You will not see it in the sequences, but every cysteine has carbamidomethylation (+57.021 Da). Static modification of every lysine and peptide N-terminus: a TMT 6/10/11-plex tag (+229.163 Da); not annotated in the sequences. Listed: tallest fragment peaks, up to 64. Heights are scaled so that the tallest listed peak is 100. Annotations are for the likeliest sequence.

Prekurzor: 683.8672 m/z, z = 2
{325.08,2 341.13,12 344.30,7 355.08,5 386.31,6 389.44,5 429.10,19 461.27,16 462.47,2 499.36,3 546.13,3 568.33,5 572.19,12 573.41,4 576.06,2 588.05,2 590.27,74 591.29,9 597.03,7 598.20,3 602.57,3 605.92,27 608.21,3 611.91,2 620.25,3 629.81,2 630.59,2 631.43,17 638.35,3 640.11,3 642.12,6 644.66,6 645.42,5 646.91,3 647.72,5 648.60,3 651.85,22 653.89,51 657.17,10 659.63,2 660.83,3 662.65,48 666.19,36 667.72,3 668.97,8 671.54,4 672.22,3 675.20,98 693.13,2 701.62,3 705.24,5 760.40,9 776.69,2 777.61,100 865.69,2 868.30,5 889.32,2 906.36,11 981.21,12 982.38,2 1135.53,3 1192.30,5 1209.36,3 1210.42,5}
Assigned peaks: 461.27 is y(4); 590.27 is y(5); 705.24 is y(6); 868.30 is y(7); 981.21 is y(8); 386.31 is b(1); 499.36 is b(2); 662.65 is b(3); 777.61 is b(4); 906.36 is b(5); 1135.53 is b(7); 572.19 is y(5)-H2O; 760.40 is b(4)-NH3; 675.20 is p-H2O^2; 591.29 is y(5)+i; 982.38 is y(8)+i
Top hit: RIYDETQGR - high, 99%
PTMs: only the fixed ones
Monoisotopic mass: 1365.7204 Da
Matched intensity: 55%
Organism: Homo sapiens

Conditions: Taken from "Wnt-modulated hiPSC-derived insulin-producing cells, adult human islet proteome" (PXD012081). The material is from Homo sapiens. The digesting enzyme was trypsin. Instrument: Orbitrap Fusion; fragmentation: CID. The fragment scans are low resolution (about ±0.5 m/z).